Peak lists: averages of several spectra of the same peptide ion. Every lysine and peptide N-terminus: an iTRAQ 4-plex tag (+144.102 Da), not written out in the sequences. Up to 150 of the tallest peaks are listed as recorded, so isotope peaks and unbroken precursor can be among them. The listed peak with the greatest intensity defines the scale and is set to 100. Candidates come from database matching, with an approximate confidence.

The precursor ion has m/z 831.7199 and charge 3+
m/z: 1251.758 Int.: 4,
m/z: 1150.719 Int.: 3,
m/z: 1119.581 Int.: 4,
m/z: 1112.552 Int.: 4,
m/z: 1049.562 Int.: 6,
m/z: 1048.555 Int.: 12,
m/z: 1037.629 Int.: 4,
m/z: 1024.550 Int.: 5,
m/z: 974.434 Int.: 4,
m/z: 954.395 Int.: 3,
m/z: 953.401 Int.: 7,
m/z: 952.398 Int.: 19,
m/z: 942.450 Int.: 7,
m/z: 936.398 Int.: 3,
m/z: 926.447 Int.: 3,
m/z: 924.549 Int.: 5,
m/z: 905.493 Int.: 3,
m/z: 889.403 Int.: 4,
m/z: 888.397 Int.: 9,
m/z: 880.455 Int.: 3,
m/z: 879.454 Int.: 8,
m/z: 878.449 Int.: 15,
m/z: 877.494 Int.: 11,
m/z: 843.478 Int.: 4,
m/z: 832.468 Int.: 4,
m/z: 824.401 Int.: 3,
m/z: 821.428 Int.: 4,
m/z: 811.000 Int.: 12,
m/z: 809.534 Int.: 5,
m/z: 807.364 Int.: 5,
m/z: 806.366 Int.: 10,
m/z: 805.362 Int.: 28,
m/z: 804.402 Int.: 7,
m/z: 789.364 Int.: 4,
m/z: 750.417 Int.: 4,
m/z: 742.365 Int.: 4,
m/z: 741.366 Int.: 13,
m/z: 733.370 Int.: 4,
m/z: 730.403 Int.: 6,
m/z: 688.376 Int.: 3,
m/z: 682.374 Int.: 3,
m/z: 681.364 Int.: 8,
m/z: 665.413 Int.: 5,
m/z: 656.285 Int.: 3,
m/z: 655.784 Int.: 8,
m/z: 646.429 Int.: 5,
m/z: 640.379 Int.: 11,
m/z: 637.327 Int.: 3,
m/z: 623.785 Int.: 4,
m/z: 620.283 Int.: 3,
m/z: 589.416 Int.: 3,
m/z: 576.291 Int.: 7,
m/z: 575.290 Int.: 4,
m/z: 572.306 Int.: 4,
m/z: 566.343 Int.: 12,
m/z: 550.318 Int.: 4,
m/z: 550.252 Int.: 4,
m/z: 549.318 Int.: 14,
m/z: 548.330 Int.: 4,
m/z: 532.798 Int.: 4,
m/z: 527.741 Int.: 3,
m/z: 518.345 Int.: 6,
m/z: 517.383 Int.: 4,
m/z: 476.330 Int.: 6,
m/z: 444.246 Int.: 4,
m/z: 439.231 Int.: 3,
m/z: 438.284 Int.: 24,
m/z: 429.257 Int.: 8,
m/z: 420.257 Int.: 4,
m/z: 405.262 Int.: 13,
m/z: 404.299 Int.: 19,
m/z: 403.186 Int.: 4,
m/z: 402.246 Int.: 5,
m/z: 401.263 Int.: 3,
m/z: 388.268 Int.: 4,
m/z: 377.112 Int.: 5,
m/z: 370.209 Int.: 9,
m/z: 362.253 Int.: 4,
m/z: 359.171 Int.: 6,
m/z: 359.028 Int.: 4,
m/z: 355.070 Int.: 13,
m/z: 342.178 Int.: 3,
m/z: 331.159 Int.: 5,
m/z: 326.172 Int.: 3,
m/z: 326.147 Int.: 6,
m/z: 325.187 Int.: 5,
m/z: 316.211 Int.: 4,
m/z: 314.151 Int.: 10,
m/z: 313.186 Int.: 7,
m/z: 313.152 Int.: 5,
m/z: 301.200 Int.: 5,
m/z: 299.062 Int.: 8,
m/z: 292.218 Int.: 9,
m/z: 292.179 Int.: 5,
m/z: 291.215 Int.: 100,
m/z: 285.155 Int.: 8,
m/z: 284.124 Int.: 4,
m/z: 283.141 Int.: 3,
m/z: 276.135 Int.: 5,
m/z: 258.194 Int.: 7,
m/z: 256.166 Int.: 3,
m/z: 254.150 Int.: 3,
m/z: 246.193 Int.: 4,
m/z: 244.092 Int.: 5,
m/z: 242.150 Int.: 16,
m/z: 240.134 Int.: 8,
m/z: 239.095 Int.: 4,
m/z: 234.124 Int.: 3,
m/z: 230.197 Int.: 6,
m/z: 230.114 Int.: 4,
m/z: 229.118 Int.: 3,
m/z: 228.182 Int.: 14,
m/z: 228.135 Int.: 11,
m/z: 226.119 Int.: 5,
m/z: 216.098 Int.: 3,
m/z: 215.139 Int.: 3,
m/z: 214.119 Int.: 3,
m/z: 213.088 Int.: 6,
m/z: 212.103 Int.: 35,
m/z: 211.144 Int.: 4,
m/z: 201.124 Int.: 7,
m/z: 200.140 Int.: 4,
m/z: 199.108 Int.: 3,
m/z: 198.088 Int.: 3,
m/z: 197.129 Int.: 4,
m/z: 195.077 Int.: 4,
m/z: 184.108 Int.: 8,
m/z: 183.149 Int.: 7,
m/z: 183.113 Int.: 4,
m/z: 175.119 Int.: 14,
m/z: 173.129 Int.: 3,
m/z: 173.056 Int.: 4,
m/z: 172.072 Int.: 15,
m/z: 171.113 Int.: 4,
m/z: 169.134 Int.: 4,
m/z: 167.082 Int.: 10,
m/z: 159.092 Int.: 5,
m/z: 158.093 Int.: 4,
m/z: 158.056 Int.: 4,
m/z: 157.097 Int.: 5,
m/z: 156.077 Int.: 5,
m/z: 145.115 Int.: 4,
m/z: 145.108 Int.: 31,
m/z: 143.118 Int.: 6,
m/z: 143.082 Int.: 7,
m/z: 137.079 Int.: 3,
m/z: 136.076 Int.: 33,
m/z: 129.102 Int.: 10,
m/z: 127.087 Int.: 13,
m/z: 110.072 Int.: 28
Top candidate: LGNM(ox)GGDM(ox)PNFAGLGGM(ox)DQFK 0.99
Formula: C100[13C]6H165N27[15N]2O34S3 | Calculated monoisotopic mass: 2492.1378 Da | Share of listed intensity explained: 40%
Explained peaks: 145.108 intact tag | 228.135 internal GLG | 230.197 a1 | 242.150 internal AGL | 258.194 b1 | 276.135 internal FAG | 285.155 internal GLGG | 291.215 y1 | 292.218 y1 isotope | 359.171 internal PNF | 377.112 internal M(ox)GGD | 401.263 a3 | 429.257 b3 | 438.284 y2 | 548.330 y3-H2O | 549.318 y3-NH3 | 550.318 y3-NH3 isotope | 566.343 y3 | 576.291 b4 | 681.364 y4 | 682.374 y4 isotope | 741.366 b7-CH4SO | 742.365 b7-CH4SO isotope | 805.362 b7 | 806.366 b7 isotope | 807.364 b7 2nd isotope | 821.428 y6-CH4SO | 878.449 y7-CH4SO | 879.454 y7-CH4SO isotope | 880.455 y7-CH4SO 2nd isotope | 888.397 b8-CH4SO | 889.403 b8-CH4SO isotope | 942.450 y7 | 952.398 b8 | 953.401 b8 isotope | 954.395 b8 2nd isotope | 1048.555 y9-CH4SO | 1049.562 y9-CH4SO isotope | 1112.552 y9 | 1119.581 y10-CH4SO

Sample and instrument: Sample source (organism): Plasmodium falciparum. MS2 fragmentation method: HCD.